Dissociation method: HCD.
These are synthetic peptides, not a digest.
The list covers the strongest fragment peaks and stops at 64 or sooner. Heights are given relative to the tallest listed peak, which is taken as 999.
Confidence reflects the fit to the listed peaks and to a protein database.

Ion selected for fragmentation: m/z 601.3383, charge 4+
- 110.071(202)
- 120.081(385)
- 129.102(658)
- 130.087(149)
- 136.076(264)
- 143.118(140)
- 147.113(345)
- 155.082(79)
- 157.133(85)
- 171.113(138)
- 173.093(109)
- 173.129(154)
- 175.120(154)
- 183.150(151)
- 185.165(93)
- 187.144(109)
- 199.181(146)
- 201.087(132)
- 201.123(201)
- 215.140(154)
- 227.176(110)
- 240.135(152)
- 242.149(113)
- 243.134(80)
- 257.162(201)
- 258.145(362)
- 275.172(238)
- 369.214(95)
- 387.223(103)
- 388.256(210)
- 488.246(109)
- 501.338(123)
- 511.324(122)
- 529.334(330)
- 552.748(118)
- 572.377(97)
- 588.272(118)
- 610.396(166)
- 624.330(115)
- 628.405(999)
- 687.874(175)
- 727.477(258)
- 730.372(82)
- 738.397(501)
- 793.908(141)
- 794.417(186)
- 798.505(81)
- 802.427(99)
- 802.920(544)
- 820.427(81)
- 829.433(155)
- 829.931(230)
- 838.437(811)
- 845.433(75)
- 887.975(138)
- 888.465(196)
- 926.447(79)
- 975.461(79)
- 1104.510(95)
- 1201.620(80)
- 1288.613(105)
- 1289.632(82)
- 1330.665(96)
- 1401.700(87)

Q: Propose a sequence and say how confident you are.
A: KILSSVVAETQRPYEEALLQK
How sure: 99%
Other contenders: none found

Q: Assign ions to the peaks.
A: 147.11 y1, 275.17 y2, 388.26 y3, 501.34 y4, 572.38 y5, 687.87 y11^2+, 738.40 y12^2+, 802.92 y13^2+, 838.44 y14^2+, 887.98 y15^2+, 529.33 b5, 628.41 b6, 727.48 b7, 798.51 b8, 129.10 y1-H2O, 130.09 y1-NH3, 257.16 y2-H2O, 258.15 y2-NH3, 793.91 y13-H2O^2+, 829.43 y14-H2O^2+, 829.93 y14-NH3^2+, 511.32 b5-H2O, 610.40 b6-H2O, 143.12 int VA-CO, 171.11 int VA, 173.09 int AE-CO, 173.13 int LS-CO, 199.18 int IL-CO, 201.09 int AE, 201.12 int LS, 227.18 int IL, 242.15 int LQ, 387.22 int LSSV, 136.08 Y immonium, 794.42 y13-H2O^2+ 13C

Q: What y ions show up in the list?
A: y1, y2, y3, y4, y5, y11, y12, y13, y14 and y15.

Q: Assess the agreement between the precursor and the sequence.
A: m/z (calc) = 601.3377; error = +1.0 ppm.

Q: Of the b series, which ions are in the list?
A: b5, b6, b7 and b8.